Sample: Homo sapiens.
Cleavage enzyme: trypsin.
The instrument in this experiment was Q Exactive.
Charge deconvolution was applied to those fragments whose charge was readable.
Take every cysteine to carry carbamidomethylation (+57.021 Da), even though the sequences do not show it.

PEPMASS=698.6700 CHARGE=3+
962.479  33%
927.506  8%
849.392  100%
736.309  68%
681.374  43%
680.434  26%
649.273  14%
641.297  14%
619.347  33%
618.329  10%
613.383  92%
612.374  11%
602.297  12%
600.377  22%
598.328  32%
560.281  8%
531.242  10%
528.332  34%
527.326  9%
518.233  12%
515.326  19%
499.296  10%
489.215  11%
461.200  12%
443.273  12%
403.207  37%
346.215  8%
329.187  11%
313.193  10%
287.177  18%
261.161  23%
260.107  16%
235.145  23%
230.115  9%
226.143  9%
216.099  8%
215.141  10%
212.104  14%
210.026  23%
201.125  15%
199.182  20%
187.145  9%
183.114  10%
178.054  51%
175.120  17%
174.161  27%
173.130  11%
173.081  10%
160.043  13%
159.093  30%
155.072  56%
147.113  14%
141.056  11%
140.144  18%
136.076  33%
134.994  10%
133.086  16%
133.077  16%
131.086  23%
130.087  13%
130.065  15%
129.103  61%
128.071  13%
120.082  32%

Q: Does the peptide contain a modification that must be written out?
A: No, none.

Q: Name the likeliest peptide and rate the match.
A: MQTQISETNVILSMDNNR
Certainty: 0.99

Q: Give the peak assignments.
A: y7 849.392, y6 736.309, y3 403.207, y8 962.479, y1 175.120, b2 260.107, y5 649.273, b5 602.297, y4 518.233, b4 489.215

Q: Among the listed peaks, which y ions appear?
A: y1, y3, y4, y5, y6, y7 and y8.

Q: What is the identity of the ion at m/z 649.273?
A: m/z 649.273 is y5: the last 5 residues (MDNNR), charge 1+.

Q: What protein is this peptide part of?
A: Keratin, type II cytoskeletal 1 (KRT1, P04264), residues 326 to 343.

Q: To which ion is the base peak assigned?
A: Peak m/z 849.392 -> y7: the last 7 residues (LSMDNNR), charge 1+.